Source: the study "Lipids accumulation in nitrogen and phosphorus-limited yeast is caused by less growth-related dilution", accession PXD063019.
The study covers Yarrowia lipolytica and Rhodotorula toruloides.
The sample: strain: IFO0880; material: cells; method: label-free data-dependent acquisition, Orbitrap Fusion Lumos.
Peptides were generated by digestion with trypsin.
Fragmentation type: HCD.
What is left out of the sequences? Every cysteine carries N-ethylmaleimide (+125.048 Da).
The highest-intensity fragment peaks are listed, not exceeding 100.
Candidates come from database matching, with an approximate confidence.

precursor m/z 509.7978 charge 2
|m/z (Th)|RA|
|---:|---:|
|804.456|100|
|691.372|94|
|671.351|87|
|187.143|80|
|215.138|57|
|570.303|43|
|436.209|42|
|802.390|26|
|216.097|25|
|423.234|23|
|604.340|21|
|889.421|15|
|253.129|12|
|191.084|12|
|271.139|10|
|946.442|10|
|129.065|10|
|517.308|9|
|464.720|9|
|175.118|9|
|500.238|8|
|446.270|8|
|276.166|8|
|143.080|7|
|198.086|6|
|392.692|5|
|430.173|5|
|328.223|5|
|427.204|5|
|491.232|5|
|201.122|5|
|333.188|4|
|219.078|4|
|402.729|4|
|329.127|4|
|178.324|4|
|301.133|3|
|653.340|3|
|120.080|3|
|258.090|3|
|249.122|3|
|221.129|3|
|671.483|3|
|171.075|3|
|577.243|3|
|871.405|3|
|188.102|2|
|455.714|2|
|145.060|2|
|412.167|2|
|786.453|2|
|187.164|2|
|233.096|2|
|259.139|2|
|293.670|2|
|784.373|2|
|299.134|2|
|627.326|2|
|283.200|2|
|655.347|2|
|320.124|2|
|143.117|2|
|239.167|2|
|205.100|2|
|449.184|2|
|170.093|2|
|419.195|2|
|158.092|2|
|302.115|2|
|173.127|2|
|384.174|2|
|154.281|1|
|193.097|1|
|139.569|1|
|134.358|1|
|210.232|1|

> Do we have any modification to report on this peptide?
Nope.

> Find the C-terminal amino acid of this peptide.
Arginine, i.e. R.

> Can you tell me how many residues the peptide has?
Number of residues: 10.

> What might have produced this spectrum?
TLISSALSAR (secure, 99%)

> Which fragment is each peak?
y1-NH3+ 158.092; IS-CO internal 173.127; y1+ 175.118; a2+ 187.143; IS internal 201.122; b2+ 215.138; y6-H2O++ 293.670; b3+ 328.223; y3+ 333.188; y8++ 402.729; y4+ 446.270; y5+ 517.308; y6+ 604.340; y7+ 691.372; y8-H2O+ 786.453; y8+ 804.456
Apparently also in the isolation window: AGSMTFFTR/2 at m/z 509.24, with b2+ 129.065; b3+ 216.097; y2+ 276.166; y3+ 423.234; y4+ 570.303; y5+ 671.351; y6+ 802.390; y7+ 889.421; y8+ 946.442